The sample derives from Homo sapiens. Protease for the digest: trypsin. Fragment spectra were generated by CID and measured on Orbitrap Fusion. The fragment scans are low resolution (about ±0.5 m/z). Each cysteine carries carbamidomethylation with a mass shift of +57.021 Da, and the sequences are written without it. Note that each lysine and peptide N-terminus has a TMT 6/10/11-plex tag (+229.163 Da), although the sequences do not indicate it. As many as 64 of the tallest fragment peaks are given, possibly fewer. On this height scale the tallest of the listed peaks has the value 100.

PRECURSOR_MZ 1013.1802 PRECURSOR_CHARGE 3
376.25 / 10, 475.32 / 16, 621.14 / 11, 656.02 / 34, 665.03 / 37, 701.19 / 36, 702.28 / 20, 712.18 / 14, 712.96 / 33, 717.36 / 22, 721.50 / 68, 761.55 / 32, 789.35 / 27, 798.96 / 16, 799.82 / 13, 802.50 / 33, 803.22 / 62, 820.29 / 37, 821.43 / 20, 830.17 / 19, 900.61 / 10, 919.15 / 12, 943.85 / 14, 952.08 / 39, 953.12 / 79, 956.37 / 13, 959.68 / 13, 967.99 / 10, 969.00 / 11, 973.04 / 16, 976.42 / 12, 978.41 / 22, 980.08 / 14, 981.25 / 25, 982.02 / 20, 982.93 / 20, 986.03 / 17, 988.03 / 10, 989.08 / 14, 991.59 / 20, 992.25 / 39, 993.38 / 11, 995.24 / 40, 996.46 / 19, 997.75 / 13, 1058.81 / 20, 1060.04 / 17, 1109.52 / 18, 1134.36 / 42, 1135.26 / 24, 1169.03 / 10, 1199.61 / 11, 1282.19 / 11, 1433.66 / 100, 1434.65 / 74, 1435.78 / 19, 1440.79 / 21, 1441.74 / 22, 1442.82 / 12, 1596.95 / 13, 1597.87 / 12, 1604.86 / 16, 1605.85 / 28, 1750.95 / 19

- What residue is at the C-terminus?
  Lysine, K.

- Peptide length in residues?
  22 residues.

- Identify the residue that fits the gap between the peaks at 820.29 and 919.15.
  A gap of 98.86 fits valine (V), residue mass 99.07.

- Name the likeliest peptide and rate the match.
  1. ERADEPQWSLYPSDSQVSEEVK 0.99

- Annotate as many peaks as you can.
  y_1: 376.25
y_2: 475.32
b_8²⁺: 621.14
b_9²⁺: 665.03
b_4: 701.19
b_4+i: 702.28
y_11²⁺: 717.36
b_10²⁺: 721.50
y_12²⁺: 798.96
b_11²⁺: 803.22
y_5: 820.29
y_5+i: 821.43
b_5: 830.17
y_6: 919.15
b_14²⁺: 952.08
y_15²⁺: 992.25
b_17²⁺: 1109.52
y_8: 1134.36
y_8+i: 1135.26
y_18²⁺: 1169.03
b_20²⁺: 1282.19
y_11: 1433.66
y_11+i: 1434.65
b_10: 1441.74
b_10+i: 1442.82

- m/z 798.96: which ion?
  The peak at m/z 798.96 comes from y_12²⁺, that is, the last 12 residues (YPSDSQVSEEVK), charge 2+.